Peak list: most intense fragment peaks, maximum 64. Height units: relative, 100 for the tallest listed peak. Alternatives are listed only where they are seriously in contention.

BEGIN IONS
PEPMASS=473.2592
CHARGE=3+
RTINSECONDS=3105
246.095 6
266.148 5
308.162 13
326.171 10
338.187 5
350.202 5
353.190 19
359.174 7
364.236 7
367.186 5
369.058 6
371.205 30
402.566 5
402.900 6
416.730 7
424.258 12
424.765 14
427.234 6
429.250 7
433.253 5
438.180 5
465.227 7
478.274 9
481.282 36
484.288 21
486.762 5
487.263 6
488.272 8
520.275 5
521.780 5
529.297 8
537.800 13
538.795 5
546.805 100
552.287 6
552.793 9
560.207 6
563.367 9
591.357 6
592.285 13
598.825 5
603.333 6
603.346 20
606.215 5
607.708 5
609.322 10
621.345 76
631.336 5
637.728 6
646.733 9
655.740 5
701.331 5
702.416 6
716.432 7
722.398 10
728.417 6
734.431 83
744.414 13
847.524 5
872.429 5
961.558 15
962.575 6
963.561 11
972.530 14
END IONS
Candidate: (-18.01)-ETLMNLLHLHSK (medium)
Observed mass: 1416.756 Da
Assignments:
m/z 308.16: b3-H2O
m/z 326.17: b3
m/z 353.19: y3-H2O
m/z 359.17: internal LMN
m/z 364.24: internal LLH
m/z 371.21: y3
m/z 402.57: y10^3+
m/z 402.90: y10^3+ M+1
m/z 424.26: y7^2+
m/z 481.28: y8^2+
m/z 484.29: y4
m/z 537.80: y9-H2O^2+
m/z 546.81: y9^2+
m/z 603.33: y5-H2O
m/z 603.35: y10^2+
m/z 621.35: y5
m/z 716.43: y6-H2O
m/z 734.43: y6
m/z 847.52: y7
m/z 961.56: y8

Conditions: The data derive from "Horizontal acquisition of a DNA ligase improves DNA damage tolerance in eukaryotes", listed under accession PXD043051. The sample material stems from Adineta vaga. Sample details: material: whole animal soluble protein extract. Peptides were produced with trypsin as the protease. The instrument used was timsTOF Pro.